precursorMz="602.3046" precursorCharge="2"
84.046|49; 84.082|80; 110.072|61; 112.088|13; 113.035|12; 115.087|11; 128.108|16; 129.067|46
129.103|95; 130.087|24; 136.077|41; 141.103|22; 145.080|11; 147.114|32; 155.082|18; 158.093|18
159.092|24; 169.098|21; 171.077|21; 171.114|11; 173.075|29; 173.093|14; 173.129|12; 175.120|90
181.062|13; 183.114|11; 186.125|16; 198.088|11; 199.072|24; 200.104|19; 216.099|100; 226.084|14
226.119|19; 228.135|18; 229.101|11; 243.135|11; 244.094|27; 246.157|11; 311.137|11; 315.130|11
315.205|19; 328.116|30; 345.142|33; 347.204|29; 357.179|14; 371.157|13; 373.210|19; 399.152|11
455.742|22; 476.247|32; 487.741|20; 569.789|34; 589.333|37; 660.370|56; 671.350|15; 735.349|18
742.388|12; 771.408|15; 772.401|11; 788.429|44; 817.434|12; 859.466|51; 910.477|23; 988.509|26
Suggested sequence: TNEAQAIETAR 99%
Chemical formula: C48H82N16O20
Monoisotopic mass: 1202.5891 Da
Mass error: +4.6 ppm
Precursor neutral mass: 1202.595 Da
Peak identities: [(216.099, "b2"), (175.120, "y1"), (660.370, "y6"), (859.466, "y8"), (84.046, "E-H2O immonium"), (788.429, "y7"), (589.333, "y5"), (345.142, "b3"), (476.247, "y4"), (328.116, "b3-NH3"), (347.204, "y3"), (988.509, "y9"), (199.072, "b2-NH3"), (158.093, "y1-NH3"), (771.408, "y7-NH3"), (112.088, "R-NH3 immonium"), (315.130, "internal-NEA"), (198.088, "b2-H2O"), (399.152, "b4-NH3"), (246.157, "y2")]

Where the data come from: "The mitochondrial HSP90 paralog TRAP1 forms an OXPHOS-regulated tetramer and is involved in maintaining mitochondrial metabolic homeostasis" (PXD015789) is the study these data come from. Species of origin: Homo sapiens. The study maps the interactome of the mitochondrial HSP90 paralog TRAP1 in HEK293T cells to see how its ATPase activity affects binding to mitochondrial proteins. Wild-type TRAP1 and ATPase mutants (low-activity E115A/R402A, hyperactive ΔStrap), plus GST-tagged TRAP1 and GST alone, were used as baits on mitochondrial lysates. Triplicate pull-downs were compared with duplicate controls. The sample: strain: HEK293T; material: mitochondrial lysate pull-down; treatment: bait: TRAP1 wild type. Proteolysis was carried out with trypsin. Acquired on Q Exactive with HCD.